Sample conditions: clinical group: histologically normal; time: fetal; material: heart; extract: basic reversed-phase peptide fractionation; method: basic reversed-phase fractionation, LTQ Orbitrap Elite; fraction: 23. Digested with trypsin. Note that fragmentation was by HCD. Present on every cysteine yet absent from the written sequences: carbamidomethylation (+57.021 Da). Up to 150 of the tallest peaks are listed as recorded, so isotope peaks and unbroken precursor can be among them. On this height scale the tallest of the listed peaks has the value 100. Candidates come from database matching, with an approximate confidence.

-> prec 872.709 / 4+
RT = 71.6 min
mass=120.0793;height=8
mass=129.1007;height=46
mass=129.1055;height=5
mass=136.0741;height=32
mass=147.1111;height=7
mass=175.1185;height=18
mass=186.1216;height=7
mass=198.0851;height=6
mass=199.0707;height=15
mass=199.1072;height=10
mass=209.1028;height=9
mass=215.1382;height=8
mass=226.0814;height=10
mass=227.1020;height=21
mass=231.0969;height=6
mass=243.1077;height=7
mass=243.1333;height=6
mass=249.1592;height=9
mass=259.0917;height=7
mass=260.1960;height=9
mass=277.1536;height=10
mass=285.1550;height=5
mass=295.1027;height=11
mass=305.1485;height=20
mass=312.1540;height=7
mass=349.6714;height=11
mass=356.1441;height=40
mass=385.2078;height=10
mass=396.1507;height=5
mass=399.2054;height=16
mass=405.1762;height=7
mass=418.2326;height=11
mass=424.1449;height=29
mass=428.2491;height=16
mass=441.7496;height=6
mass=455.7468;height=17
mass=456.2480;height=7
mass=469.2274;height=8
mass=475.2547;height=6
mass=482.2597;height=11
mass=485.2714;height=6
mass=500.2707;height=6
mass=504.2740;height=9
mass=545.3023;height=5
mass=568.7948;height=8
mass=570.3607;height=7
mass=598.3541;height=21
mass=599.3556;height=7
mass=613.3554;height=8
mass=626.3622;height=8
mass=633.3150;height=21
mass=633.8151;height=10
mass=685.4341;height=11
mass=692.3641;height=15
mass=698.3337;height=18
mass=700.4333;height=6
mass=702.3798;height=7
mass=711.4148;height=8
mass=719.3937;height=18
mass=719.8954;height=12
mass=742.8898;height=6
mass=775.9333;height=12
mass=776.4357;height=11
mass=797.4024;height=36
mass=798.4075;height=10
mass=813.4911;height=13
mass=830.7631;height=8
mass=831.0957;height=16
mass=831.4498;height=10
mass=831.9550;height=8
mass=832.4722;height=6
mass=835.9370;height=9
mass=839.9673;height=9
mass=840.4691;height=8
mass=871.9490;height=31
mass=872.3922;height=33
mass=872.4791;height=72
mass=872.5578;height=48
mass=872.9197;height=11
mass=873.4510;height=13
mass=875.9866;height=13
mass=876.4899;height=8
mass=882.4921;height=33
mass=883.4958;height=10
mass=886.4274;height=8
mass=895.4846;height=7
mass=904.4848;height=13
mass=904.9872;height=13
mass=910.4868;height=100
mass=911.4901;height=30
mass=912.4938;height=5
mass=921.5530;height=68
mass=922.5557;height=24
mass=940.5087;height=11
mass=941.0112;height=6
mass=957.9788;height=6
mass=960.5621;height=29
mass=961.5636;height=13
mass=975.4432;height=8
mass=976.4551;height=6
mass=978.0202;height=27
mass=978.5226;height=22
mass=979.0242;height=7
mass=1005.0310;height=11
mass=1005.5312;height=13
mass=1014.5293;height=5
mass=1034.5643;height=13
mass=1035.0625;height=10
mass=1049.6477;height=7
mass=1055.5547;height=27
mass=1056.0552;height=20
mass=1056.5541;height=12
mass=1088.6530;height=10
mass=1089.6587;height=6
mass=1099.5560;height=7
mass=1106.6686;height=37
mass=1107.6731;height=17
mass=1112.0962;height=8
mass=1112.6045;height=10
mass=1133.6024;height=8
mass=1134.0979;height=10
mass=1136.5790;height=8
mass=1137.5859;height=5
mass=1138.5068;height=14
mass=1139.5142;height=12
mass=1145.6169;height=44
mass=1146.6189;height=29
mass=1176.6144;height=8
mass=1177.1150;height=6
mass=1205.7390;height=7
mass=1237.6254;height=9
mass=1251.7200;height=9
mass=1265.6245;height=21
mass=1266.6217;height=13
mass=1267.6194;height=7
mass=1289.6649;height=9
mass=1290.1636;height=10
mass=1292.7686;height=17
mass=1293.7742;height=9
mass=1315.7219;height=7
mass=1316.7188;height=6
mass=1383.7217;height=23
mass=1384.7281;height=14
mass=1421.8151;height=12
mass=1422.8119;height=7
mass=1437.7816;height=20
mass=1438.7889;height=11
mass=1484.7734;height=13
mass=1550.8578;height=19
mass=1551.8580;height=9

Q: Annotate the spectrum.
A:
* 120.0793 = F immonium
* 136.0741 = Y immonium
* 175.1185 = y1
* 186.1216 = int GK
* 199.1072 = int PE-CO
* 209.1028 = b2
* 215.1382 = int IT
* 227.1020 = int PE
* 231.0969 = int TE
* 243.1333 = int EI
* 249.1592 = int LY-CO
* 259.0917 = int EE
* 277.1536 = int LY
* 349.6714 = b6++
* 356.1441 = int PEE
* 399.2054 = b7++
* 455.7468 = b8++
* 456.2480 = b8++ iso1
* 469.2274 = int LPEE
* 504.2740 = b9++
* 568.7948 = b10++
* 633.3150 = b11++
* 633.8151 = b11++ iso1
* 698.3337 = b6
* 711.4148 = y5
* 775.9333 = y13++
* 776.4357 = y13++ iso1
* 797.4024 = b7
* 798.4075 = b7 iso1
* 832.4722 = y14++
* 875.9866 = y15++
* 876.4899 = y15++ iso1
* 882.4921 = a8
* 883.4958 = a8 iso1
* 910.4868 = b8
* 911.4901 = b8 iso1
* 912.4938 = b8 iso2
* 921.5530 = y7
* 922.5557 = y7 iso1
* 940.5087 = y16++
* 941.0112 = y16++ iso1
* 1005.0310 = y17++
* 1005.5312 = y17++ iso1
* 1049.6477 = y8
* 1055.5547 = y18++
* 1056.0552 = y18++ iso1
* 1056.5541 = y18++ iso2
* 1106.6686 = y9
* 1107.6731 = y9 iso1
* 1112.0962 = y19++
* 1112.6045 = y19++ iso1
* 1136.5790 = b10
* 1137.5859 = b10 iso1
* 1176.6144 = y20++
* 1177.1150 = y20++ iso1
* 1205.7390 = y10
* 1237.6254 = a11
* 1265.6245 = b11
* 1266.6217 = b11 iso1
* 1267.6194 = b11 iso2
* 1289.6649 = y22++
* 1290.1636 = y22++ iso1
* 1292.7686 = y11
* 1293.7742 = y11 iso1
* 1421.8151 = y12
* 1422.8119 = y12 iso1
* 1550.8578 = y13
* 1551.8580 = y13 iso1

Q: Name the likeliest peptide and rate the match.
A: AHFRGEVLPEEITEESLEESVGKPLYLIFR (very high)

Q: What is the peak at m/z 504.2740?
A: Ion: b9++. m/z: 504.2740. Corresponds to the first 9 residues (AHFRGEVLP), charge 2+.

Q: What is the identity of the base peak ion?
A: The peak at m/z 910.4868 is assigned to b8, which represents the first 8 residues (AHFRGEVL), charge 1+.